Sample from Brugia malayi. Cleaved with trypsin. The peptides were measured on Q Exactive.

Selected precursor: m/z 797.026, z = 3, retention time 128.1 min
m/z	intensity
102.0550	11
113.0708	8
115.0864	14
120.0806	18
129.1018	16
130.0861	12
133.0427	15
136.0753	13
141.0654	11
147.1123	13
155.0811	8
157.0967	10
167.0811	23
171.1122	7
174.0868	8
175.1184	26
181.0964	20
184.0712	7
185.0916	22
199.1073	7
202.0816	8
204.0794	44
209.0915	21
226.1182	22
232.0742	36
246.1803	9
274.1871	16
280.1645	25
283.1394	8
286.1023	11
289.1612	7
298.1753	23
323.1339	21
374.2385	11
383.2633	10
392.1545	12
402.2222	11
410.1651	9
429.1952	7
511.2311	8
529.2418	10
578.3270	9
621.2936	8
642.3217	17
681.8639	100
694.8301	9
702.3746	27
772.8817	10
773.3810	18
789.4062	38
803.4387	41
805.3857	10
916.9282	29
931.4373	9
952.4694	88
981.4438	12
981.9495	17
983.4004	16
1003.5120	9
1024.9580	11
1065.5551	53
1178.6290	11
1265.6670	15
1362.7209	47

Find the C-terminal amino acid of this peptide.
Lysine (K).

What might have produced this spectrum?
EPNSEC(cam)QRPQC(cam)AEPQGFGAVK - secure

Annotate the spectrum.
a1 102.0550, imm(F) 120.0806, y1-H2O 129.1018, y1-NH3 130.0861, imm(C(cam)) 133.0427, y1 147.1123, a2 199.1073, b2-H2O 209.0915, y2 246.1803, internal-PQG 283.1394, b3-H2O 323.1339, y4 374.2385, y8^2 402.2222, b4-H2O 410.1651, y6 578.3270, y13^2 694.8301, y14^2 772.8817, y14^2+i 773.3810, y8 803.4387, y16^2 916.9282, y17^2 981.4438, y17^2+i 981.9495, b8-H2O 983.4004, y10 1003.5120, y18^2 1024.9580
Likely also present: C(cam)APSLIYSPTTEVR [z=2] - y1 175.1184, b2 232.0742, y2 274.1871, b5 529.2418, b6 642.3217, y6 702.3746, y7 789.4062, b7 805.3857, y8 952.4694, y9 1065.5551, y10 1178.6290, y11 1265.6670, y12 1362.7209